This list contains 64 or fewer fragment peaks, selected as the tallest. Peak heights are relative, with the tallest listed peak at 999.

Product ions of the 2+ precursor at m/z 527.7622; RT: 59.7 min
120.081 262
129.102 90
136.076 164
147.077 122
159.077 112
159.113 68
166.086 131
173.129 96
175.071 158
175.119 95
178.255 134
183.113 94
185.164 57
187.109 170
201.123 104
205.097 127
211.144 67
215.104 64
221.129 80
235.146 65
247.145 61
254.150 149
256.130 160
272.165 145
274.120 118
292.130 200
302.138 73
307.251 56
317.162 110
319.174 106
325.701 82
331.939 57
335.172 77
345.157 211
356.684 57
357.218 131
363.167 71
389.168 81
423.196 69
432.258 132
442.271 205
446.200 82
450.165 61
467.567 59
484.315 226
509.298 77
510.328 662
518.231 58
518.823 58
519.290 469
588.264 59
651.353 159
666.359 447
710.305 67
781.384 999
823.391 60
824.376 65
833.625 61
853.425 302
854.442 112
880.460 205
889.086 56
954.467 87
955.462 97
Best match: SSVDFSLSGR [0.99]
Calculated monoisotopic mass: 1053.5091 Da | From protein: Guanine nucleotide-binding protein subunit beta-5 (GNB5, O14775) | Organism: Homo sapiens | Order taken from the database: none
Explained peaks: y1 (175.119), y3 (319.174), y4 (432.258), y5 (519.290), y6 (666.359), y7 (781.384), y8 (880.460), b2 (175.071), b4 (389.168), b8 (823.391), b3-18 (256.130), b5-18 (518.231), a2 (147.077), internal-SVD (302.138), Imm-F (120.081)

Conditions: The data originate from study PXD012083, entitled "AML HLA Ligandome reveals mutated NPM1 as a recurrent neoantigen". Species of origin: Homo sapiens. Sample conditions: clinical group: acute myeloid leukemia; extract: HLA-bound peptides (immunoprecipitation). Prep note: protease digestion skipped. MS2 fragmentation method: HCD.